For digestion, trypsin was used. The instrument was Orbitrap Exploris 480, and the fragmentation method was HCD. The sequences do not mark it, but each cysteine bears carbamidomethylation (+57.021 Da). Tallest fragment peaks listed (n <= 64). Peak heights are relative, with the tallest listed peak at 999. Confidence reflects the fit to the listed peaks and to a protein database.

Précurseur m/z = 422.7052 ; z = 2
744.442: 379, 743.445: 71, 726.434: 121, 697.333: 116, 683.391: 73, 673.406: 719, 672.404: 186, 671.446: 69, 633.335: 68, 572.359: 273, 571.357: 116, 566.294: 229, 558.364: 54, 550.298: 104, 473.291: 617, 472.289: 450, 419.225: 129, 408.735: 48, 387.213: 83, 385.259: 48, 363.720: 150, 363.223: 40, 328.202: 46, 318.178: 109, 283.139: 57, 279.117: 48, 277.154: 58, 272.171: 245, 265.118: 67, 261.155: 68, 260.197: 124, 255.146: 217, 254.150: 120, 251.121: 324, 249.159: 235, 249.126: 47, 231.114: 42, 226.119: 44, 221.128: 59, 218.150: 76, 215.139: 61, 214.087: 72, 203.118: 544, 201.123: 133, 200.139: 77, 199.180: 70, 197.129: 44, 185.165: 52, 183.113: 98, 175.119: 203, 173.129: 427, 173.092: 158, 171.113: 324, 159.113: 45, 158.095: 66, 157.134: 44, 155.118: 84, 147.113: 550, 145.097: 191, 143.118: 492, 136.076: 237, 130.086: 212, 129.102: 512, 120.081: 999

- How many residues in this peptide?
  7 residues.

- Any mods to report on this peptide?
  Modifications to report: none.

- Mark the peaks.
  120.081 is imm F; 129.102 is y1-H2O; 130.086 is y1-NH3; 147.113 is y1; 251.121 is a2; 261.155 is y2; 279.117 is b2; 318.178 is y3; 419.225 is y4; 566.294 is y5; 697.333 is y6

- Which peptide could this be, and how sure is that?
  FMFTGNK
Estimated confidence: 0.99
Further peaks fit a co-eluting peptide: VATVSLPR (2+, m/z 421.76): 171.113 is b2; 175.119 is y1; 272.171 is y2; 385.259 is y3; 472.289 is y4; 571.357 is y5; 672.404 is y6; 743.445 is y7